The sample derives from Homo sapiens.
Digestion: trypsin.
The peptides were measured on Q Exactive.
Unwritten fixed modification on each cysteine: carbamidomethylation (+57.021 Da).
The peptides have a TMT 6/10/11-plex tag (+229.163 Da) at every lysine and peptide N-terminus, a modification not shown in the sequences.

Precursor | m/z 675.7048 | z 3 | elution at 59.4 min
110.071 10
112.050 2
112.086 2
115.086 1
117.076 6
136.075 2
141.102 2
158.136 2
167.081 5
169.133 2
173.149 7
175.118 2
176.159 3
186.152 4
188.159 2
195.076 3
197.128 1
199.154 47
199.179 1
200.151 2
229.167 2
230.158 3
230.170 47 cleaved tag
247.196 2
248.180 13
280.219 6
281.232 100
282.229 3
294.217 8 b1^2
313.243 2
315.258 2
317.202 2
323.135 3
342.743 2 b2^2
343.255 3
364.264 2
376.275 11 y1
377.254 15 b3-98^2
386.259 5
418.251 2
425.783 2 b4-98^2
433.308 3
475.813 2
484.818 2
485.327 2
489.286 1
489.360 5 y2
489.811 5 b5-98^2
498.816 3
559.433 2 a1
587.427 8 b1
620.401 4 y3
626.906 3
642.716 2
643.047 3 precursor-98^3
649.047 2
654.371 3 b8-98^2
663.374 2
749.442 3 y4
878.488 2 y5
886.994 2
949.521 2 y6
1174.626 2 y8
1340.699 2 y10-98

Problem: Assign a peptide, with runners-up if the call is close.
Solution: KPS[+79.9663]PQAEEMLK
Match probability: 0.99

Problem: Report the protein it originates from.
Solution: MAD2L1-binding protein (MAD2L1BP, Q15013), residues 100 to 110.